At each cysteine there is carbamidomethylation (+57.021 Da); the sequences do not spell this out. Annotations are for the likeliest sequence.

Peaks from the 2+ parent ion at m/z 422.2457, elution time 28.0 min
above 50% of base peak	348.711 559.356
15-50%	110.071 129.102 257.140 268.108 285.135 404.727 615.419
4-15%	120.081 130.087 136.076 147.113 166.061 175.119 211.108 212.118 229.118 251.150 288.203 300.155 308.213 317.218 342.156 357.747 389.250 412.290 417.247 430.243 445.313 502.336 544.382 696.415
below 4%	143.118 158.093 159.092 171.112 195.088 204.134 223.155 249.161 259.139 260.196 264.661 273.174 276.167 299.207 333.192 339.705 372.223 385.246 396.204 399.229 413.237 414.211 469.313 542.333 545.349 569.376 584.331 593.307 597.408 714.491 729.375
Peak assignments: 175.12 -> y1 +R, 276.17 -> y2 +T, 389.25 -> y3 +L, 502.34 -> y4 +L, 559.36 -> y5 +G, 696.42 -> y6 +H, 348.71 -> y6(2+), 285.14 -> b2 +FH, 342.16 -> b3 +G, 158.09 -> y1-NH3, 259.14 -> y2-NH3, 372.22 -> y3-NH3, 542.33 -> y5-NH3, 339.71 -> y6-H2O(2+), 257.14 -> a2, 413.24 -> precursor-H2O(2+), 143.12 -> int. GL-CO, 171.11 -> int. GL, 195.09 -> int. HG, 385.25 -> int. GLLT, 110.07 -> imm(H), 120.08 -> imm(F)
Proposed sequence: FHGLLTR
Confidence: confident
Modified residues: none | Molecular formula: C39H62N12O9 | Calculated monoisotopic mass: 842.4763 Da | Explained intensity: 54% | Termini: one end was not made by the enzyme | Residues the ladder does not order: none

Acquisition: Conditions of this sample: run type: standard; material: synthetic tryptic peptide pool. Spectra were acquired by HCD fragmentation; the instrument was Orbitrap Fusion ETD. The sample consists of synthetic peptides.